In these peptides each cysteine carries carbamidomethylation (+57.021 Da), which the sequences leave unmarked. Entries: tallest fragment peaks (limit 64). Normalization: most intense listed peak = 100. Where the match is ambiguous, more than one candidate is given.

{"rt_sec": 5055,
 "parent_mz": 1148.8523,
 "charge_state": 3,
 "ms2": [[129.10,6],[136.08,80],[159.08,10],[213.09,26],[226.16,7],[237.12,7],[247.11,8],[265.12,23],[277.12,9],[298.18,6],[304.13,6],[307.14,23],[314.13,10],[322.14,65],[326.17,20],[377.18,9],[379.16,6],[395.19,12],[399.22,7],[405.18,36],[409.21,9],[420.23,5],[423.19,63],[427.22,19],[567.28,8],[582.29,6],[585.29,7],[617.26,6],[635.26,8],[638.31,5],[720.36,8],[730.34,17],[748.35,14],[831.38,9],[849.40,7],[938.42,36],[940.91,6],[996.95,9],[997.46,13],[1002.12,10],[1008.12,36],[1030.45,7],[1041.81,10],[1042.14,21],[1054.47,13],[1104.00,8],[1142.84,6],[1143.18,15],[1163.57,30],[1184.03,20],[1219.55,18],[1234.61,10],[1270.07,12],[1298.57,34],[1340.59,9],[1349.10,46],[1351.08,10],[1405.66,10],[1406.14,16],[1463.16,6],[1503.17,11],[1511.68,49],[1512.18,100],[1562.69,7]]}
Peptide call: TGYTPDITGTACVDLNECNQAPKPCNFICK
Probability: 0.99
Chemical formula: C144H226N40O50S4
Theoretical neutral mass: 3443.5254 Da
Intensity explained: 84%
Protein match: Fibrillin-1 (Fbn1, Q61554)
Location: 2433-2462
Taxon: Mus musculus
Measured neutral mass: 3443.535 Da
Marked peaks: 129.10 (y1-H2O), 136.08 (Y immonium), 159.08 (b2), 213.09 (int PD), 226.16 (int PK), 237.12 (int YT-CO), 247.11 (int YT-H2O), 265.12 (int YT), 304.13 (b3-H2O), 307.14 (y2), 314.13 (int TPD), 322.14 (b3), 326.17 (int PDI), 395.19 (a4), 405.18 (b4-H2O), 420.23 (y3), 423.19 (b4), 427.22 (int TPDI), 582.29 (y9²⁺), 585.29 (int PDITGT), 617.26 (b6-H2O), 635.26 (b6), 720.36 (a7), 730.34 (b7-H2O), 748.35 (b7), 831.38 (b8-H2O), 849.40 (b8), 938.42 (y7), 996.95 (y16²⁺), 997.46 (y16²⁺ iso1), 1041.81 (y27³⁺), 1054.47 (y17²⁺), 1104.00 (y18²⁺), 1142.84 (precursor-H2O³⁺), 1143.18 (precursor-NH3³⁺), 1163.57 (y9), 1184.03 (y19²⁺), 1219.55 (y20²⁺), 1234.61 (y10), 1270.07 (y21²⁺), 1298.57 (y22²⁺), 1340.59 (y23-NH3²⁺), 1349.10 (y23²⁺), 1463.16 (y25²⁺), 1503.17 (y26-NH3²⁺), 1511.68 (y26²⁺), 1512.18 (y26²⁺ iso1)

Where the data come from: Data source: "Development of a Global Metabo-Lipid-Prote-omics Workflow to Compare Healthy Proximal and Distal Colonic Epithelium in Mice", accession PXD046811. The sample was sourced from Mus musculus. Recorded for this sample: genotype: wild type; health: healthy. The peptides result from digestion with trypsin. Which instrument and fragmentation? Q Exactive HF-X and HCD.